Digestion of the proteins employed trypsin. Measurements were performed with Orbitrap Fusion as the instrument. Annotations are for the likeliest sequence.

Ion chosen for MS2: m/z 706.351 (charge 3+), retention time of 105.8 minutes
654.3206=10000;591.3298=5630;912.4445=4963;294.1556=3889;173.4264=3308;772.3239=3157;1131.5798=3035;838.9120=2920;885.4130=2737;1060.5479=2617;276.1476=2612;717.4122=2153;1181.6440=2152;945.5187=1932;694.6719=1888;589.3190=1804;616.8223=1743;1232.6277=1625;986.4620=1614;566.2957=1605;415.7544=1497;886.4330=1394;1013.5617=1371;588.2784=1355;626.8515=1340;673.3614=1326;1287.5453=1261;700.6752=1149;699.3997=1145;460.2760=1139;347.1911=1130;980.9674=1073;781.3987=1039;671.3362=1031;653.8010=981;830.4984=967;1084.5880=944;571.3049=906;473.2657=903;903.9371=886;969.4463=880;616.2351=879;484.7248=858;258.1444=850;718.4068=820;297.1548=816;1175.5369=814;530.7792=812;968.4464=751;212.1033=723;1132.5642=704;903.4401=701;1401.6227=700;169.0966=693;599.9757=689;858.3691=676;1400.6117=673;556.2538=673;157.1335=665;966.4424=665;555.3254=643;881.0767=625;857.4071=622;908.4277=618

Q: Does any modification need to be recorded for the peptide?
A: Negative.

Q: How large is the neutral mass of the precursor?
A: Computed: 2116.031 Da. Method: (m/z − 1.00728) × 3.

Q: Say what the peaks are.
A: 258.14: y2-H2O+ | 276.15: b3-H2O+ | 294.16: b3+ | 347.19: y3+ | 415.75: y7++ | 460.28: y4+ | 473.27: y8++ | 484.72: b9-H2O++ | 530.78: y9++ | 556.25: b5+ | 566.30: y10++ | 571.30: y5-H2O+ | 589.32: y5+ | 616.82: y11++ | 654.32: y17+++ | 673.36: y12++ | 699.40: y6-H2O+ | 700.68: p-NH3+++ | 717.41: y6+ | 772.32: b7+ | 781.40: y14++ | 830.50: y7+ | 838.91: y15++ | 857.41: a8+ | 885.41: b8+ | 903.44: y16-H2O++ | 903.94: y16-NH3++ | 912.44: y16++ | 945.52: y8+ | 968.45: b9-H2O+ | 969.45: b9-H2O+ isotope | 980.97: y17++ | 986.46: b9+ | 1060.55: y9+ | 1131.58: y10+ | 1232.63: y11+ | 1287.55: b12+ | 1400.61: b13+ | 1401.62: b13+ isotope

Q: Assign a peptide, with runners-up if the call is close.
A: GVHFDTDLTADDLKELAEK
How sure: very strong, 99%